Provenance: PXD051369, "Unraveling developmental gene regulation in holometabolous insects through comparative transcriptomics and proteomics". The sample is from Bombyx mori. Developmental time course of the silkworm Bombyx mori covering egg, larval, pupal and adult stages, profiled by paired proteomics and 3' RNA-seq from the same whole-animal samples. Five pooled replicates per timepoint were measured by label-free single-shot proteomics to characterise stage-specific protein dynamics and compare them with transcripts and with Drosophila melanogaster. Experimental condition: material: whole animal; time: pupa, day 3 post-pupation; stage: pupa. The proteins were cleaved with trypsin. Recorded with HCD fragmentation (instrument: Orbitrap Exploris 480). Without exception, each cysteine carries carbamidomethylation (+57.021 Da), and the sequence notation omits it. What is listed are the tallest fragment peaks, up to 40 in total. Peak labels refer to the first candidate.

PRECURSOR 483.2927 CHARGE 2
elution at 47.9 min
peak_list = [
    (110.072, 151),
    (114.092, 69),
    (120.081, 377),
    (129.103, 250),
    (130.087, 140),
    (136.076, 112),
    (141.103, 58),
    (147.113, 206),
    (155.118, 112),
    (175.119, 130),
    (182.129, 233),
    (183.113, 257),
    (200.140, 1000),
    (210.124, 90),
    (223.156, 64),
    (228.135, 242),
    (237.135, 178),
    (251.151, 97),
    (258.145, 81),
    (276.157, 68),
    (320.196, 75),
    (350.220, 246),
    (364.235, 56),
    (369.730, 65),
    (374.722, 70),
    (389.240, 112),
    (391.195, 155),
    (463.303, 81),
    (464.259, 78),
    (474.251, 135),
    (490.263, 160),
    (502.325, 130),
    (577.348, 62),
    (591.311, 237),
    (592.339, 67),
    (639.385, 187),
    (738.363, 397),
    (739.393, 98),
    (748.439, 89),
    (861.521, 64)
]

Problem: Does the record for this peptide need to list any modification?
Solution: None to report.

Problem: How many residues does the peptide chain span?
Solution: The peptide is 8 residues long.

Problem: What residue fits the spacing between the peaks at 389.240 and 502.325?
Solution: The gap is 113.085, which matches leucine or isoleucine (L/I), residue mass 113.084.

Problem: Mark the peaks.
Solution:
| m/z | ion |
|---|---|
| 147.113 | y1 |
| 276.157 | y2 |
| 389.240 | y3 |
| 502.325 | y4 |
| 639.385 | y5 |
| 320.196 | y5++ |
| 369.730 | y6++ |
| 228.135 | b2 |
| 464.259 | b4 |
| 577.348 | b5 |
| 129.103 | y1-H2O |
| 130.087 | y1-NH3 |
| 258.145 | y2-H2O |
| 210.124 | b2-H2O |
| 200.140 | a2 |
| 223.156 | internal-HI-CO |
| 237.135 | internal-VH |
| 251.151 | internal-HI |
| 350.220 | internal-IVH |
| 364.235 | internal-HII |
| 463.303 | internal-IVHI |
| 110.072 | imm. H |

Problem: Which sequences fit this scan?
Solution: NIVHIIEK
Match confidence: 90%
Lower-ranked matches: NLVHLLEK, 5%
The I/L forms fit the peaks equally well.

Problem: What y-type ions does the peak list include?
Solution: y1, y2, y3, y4, y5 and y6.

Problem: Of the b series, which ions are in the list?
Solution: b2, b4 and b5.

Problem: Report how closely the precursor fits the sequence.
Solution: Calc. m/z 483.2926, error +0.3 ppm.